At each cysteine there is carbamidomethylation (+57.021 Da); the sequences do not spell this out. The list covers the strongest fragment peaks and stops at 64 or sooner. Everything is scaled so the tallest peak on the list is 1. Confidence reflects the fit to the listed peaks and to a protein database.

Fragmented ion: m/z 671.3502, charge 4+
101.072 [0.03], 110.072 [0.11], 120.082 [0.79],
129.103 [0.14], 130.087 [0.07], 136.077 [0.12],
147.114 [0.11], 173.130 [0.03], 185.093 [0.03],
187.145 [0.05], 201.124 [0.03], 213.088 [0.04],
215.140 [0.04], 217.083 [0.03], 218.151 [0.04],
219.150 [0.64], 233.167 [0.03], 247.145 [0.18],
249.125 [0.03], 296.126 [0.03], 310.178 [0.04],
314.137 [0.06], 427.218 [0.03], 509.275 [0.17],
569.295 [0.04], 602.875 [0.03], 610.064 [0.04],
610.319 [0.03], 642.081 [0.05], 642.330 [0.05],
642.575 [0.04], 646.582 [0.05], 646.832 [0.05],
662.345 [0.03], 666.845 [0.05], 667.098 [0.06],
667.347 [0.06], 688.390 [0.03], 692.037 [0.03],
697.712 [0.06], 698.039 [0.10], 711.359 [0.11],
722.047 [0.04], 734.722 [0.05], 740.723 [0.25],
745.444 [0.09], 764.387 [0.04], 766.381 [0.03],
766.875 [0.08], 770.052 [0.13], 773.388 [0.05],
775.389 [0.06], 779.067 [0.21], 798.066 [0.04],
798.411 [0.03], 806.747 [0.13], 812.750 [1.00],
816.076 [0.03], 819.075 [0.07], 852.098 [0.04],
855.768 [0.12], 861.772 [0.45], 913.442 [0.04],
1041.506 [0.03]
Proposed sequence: VFTDEMAHFDRERIPERVVHAK
Chance of being right: 90%
Elemental formula: C118H184N36O34S; Theoretical neutral mass: 2681.3496 Da; Precursor error: +8.2 ppm; Backbone bonds with an ion: 9 of 21; Protein's organism: Homo sapiens; Neutral mass: 2681.372 Da; Order taken from the database: M6-D10, R11-E12, R13-H20
Annotated peaks:
H immonium	110.07
F immonium	120.08
y1-H2O	129.10
y1-NH3	130.09
y1	147.11
y2-NH3	201.12
TD internal	217.08
y2	218.15
a2	219.15
b2	247.15
FT internal	249.13
y10^2	602.88
y21^4	646.58
y21^4 iso1	646.83
precursor-H2O^4	666.85
precursor-NH3^4	667.10
precursor-NH3^4 iso1	667.35
y17^3	697.71
y18^3	740.72
y12^2	745.44
y19^3	779.07
y20^3	812.75
y21^3	861.77

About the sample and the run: The sample was prepared from Homo sapiens. The sample: method: Q Exactive, LC-MS/MS. For these spectra the fragmentation method was HCD.